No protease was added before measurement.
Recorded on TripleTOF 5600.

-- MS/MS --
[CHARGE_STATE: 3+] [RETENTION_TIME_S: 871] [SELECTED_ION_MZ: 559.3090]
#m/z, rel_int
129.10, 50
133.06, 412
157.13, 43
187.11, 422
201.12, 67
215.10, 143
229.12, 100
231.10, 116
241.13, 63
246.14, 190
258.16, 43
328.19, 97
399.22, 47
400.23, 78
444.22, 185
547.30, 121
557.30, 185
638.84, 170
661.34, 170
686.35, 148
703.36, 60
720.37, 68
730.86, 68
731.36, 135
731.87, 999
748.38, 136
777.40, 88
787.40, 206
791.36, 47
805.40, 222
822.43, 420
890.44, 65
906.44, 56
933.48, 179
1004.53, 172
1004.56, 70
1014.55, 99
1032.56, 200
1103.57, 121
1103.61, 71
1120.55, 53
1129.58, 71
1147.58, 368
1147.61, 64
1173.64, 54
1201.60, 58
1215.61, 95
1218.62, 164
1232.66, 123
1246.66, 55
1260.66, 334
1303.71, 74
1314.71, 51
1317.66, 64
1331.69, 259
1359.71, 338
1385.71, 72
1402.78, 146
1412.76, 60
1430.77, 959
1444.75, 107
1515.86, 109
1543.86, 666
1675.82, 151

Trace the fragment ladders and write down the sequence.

The neutral mass calculated from the precursor m/z 559.3090 and charge 3+ is 1674.905 Da.

b series, N-terminal end first, starting from the mass of a proton (1.007):
b2 258.16: +257.15 = possibly E + K, or R + T (order not shown)
b4 400.23: +142.07 = tentatively A + A
b5 547.30: +147.07 = F
b6 661.34: +114.04 = N
b7 748.38: +87.04 = S
b8 805.40: +57.02 = G
b9 933.48: +128.08 = K
b10 1032.56: +99.08 = V
b11 1147.58: +115.02 = D
b12 1260.66: +113.08 = L/I
b13 1359.71: +99.05 = V
The whole peptide (MH+ - H2O) lies 298.19 above the last b ion, matching an unassigned stretch

From these steps alone: <gap 257.15><gap 142.07>FNSGKVDLV<gap 298.19>. L = Leu or Ile.

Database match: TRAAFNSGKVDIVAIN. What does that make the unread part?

The gap of 257.15 is TR, calculated 257.149.
The gap of 142.07 is AA, calculated 142.074.
The gap of 298.19 is AIN, calculated 298.164.
Whole peptide: calculated 1674.905 Da, measured 1674.905.

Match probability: 99%
Peak labels: 1430.77 [b14], 1543.86 [b15], 133.06 [y1], 1147.58 [b11], 1359.71 [b13], 1260.66 [b12], 805.40 [b8], 787.40 [b8-H2O], 1032.56 [b10], 246.14 [y2], 933.48 [b9], 638.84 [y12++], 661.34 [b6], 1402.78 [a14], 748.38 [b7], 547.30 [b5], 1515.86 [a15], 229.12 [y2-NH3], 1014.55 [b10-H2O], 328.19 [int VDI], 777.40 [a8], 400.23 [b4], 1129.58 [b11-H2O], 1004.56 [a10], 720.37 [a7], 241.13 [b2-NH3], 1412.76 [b14-H2O], 399.22 [y4-NH3], 258.16 [b2]
Likely also present: DVGEYRAVTELGRPD (3+, m/z 559.61): 215.10 [b2], 231.10 [y2], 444.22 [y4], 557.30 [y5], 686.35 [y6], 791.36 [b7], 890.44 [b8]